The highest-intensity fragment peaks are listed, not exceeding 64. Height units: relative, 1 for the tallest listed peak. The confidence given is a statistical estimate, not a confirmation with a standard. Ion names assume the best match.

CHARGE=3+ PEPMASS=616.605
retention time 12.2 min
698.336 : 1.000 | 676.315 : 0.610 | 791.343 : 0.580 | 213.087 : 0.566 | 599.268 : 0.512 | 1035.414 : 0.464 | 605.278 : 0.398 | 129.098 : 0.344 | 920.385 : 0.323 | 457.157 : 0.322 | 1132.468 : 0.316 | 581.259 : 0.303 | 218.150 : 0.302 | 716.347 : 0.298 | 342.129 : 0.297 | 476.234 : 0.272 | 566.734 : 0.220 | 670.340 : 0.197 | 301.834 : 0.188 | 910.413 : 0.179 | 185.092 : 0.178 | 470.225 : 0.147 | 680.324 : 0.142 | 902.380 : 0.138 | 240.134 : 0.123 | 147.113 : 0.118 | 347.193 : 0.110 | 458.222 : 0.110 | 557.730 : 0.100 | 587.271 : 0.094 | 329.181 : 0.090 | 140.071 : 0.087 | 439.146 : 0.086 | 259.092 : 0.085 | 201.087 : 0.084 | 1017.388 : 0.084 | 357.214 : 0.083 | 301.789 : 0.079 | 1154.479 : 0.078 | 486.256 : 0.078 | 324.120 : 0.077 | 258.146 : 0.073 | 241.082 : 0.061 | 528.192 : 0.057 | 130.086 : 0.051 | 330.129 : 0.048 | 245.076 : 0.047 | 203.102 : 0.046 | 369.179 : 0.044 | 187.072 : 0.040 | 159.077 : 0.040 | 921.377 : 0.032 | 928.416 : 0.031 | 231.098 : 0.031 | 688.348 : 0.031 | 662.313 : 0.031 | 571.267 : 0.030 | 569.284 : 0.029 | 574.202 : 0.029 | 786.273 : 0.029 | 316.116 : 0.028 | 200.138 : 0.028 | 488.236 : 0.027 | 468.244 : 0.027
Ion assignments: 130.086 y1-NH3, 147.113 y1, 159.077 int. DA-CO, 187.072 int. DA, 200.138 y2-H2O, 201.087 int. AE, 203.102 a2, 213.087 b2-H2O, 218.150 y2, 231.098 b2, 240.134 int. EK-H2O, 241.082 int. EE-H2O, 245.076 int. DE, 258.146 int. EK, 259.092 int. EE, 316.116 int. EDA, 329.181 y3-H2O, 330.129 int. AEE, 342.129 b3-H2O, 347.193 y3, 357.214 int. KEV, 457.157 int. PDED, 458.222 y4-H2O, 470.225 b4-H2O, 476.234 y4, 486.256 int. EKEV, 488.236 b4, 528.192 int. PDEDA, 557.730 y10-H2O++, 566.734 y10++, 587.271 y5-H2O, 599.268 b5-H2O, 605.278 y5, 676.315 y6, 688.348 a6, 698.336 b6-H2O, 716.347 b6, 791.343 y7, 902.380 y8-H2O, 910.413 b8-H2O, 920.385 y8, 1035.414 y9, 1132.468 y10, 1154.479 b10-H2O
Potential peptides:
#1 ETEKEVPDEDAEEEAK | 99%
Modifications: none | Molecular formula: C75H118N18O36 | Explained intensity: 81% | Bond coverage: 12 of 15 | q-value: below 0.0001 | Organism: Sordaria macrospora | Neutral mass: 1846.793 Da

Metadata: The biological source of the sample is Sordaria macrospora. Experimental condition: strain: R19027 (wild type); genotype: wild type; genome: PRJNA391581; material: mycelium; time: 7 days; medium: BMM liquid medium; method: trypsin digestion, pH 8. Proteins were subjected to digestion with trypsin.